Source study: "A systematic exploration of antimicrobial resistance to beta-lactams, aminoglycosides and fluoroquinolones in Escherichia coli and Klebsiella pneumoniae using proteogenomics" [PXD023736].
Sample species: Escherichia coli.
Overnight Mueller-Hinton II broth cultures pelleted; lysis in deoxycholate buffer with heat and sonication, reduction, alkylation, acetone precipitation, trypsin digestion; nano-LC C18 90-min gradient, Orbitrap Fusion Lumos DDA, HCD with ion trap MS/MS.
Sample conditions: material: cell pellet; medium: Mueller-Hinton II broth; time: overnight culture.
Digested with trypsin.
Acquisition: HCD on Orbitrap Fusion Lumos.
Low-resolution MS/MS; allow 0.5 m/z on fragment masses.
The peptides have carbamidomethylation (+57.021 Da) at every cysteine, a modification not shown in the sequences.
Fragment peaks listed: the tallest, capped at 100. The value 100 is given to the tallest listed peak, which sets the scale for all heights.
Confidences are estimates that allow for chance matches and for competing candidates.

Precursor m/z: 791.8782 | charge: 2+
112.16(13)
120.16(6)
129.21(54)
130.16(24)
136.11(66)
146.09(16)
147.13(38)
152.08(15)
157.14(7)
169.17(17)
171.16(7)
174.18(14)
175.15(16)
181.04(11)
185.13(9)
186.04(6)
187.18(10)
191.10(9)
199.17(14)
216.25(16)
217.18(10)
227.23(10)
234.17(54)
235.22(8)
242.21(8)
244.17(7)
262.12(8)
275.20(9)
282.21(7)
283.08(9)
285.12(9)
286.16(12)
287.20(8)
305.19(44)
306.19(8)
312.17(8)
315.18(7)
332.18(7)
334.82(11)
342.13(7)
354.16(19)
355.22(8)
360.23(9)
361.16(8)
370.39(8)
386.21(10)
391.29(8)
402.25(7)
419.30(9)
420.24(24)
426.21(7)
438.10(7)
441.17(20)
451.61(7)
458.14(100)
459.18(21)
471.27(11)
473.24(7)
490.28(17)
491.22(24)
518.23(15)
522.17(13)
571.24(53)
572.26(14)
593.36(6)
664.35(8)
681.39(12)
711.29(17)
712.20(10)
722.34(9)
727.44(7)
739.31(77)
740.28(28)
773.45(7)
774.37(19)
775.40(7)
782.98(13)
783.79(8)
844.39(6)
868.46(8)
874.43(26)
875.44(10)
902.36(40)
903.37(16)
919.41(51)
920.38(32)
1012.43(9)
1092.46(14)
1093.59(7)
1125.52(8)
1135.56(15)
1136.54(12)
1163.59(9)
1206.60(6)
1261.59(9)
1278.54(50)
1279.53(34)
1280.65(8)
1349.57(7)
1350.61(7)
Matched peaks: y1+ +K at 147.13; y2+ +S at 234.17; y3+ +A at 305.19; y4+ +D at 420.24; y5+ +A at 491.22; y6+ +W(+3.99) at 681.39; y7+ +Y at 844.39; y9+ +PA at 1012.43; y10+ +L at 1125.52; b2+ +RE at 286.16; b4+ +GD at 458.14; b5+ +L at 571.24; b7+ +PA at 739.31; b8+ +Y at 902.36; b9+ +W(+3.99) at 1092.46; b10+ +A at 1163.59; b11+ +D at 1278.54; b12+ +A at 1349.57; y4-H2O+ at 402.25; y5-H2O+ at 473.24; y6-NH3+ at 664.35; b4-NH3+ at 441.17; b7-NH3+ at 722.34; b11-NH3+ at 1261.59; a3+ at 315.18; a8+ at 874.43; a10+ at 1135.56; a1+ or y1-H2O+ at 129.21; precursor-H2O++ at 782.98; Y immonium at 136.11; b4+ isotope at 459.18; b5+ isotope at 572.26; b7+ isotope at 740.28; b8+ isotope at 903.37; b9+ isotope at 1093.59; b11+ isotope at 1279.53; b12+ isotope at 1350.61
Peptide call: REGDLPAYW(+3.99)ADASK (0.90)
PTMs: oxidation to kynurenine on W9
Chemical formula: C69H103N19O24
Precursor mass error: -0.3 ppm
Backbone bonds with an ion: 10 of 13
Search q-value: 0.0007
Protein match: UDP-glucose 4-epimerase (galE, P09147)
Measured neutral mass: 1581.742 Da
Order taken from the database: R1-E2, G3-D4, P6-A7